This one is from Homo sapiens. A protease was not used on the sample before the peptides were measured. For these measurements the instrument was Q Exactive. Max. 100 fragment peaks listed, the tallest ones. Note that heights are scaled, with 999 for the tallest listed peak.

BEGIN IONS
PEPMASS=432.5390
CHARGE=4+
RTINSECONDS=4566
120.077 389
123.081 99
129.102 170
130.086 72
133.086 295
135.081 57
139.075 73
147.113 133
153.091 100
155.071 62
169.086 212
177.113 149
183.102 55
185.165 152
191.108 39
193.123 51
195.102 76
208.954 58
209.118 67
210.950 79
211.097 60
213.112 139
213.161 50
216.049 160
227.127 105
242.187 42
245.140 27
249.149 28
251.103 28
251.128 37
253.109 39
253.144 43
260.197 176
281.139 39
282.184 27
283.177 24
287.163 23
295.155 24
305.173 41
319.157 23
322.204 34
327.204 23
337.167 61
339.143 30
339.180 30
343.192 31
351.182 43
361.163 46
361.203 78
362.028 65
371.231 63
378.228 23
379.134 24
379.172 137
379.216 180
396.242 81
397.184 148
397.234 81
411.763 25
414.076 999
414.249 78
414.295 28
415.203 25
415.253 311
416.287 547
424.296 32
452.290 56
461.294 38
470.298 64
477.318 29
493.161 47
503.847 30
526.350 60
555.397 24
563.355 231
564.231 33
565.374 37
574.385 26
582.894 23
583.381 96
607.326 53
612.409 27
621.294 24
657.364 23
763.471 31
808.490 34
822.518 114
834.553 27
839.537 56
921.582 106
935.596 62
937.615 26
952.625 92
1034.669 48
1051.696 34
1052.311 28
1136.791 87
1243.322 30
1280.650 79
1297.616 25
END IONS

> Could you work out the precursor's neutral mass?
The calculation (m/z − 1.00728) × 4 returns 1726.127 Da.

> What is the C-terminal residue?
It is lysine (K).

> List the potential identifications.
VLKEIKILNIFGVIK, probability 99%

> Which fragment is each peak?
129.102: y1-H2O; 130.086: y1-NH3; 147.113: y1; 185.165: a2; 213.161: b2; 242.187: y2-H2O; 260.197: y2; 282.184: y5++; 371.231: LKE internal; 416.287: y4; 452.290: y8++; 470.298: b4; 526.350: b9++; 563.355: y5; 565.374: b5-H2O; 574.385: b10-NH3++; 582.894: b10++; 583.381: b5; 1034.669: b9-NH3; 1051.696: b9

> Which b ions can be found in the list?
b2, b4, b5, b9 and b10.

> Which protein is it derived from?
Transferrin receptor protein 1 (TFRC, P02786), residues 380 to 394.

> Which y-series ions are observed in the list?
y1, y2, y4, y5 and y8.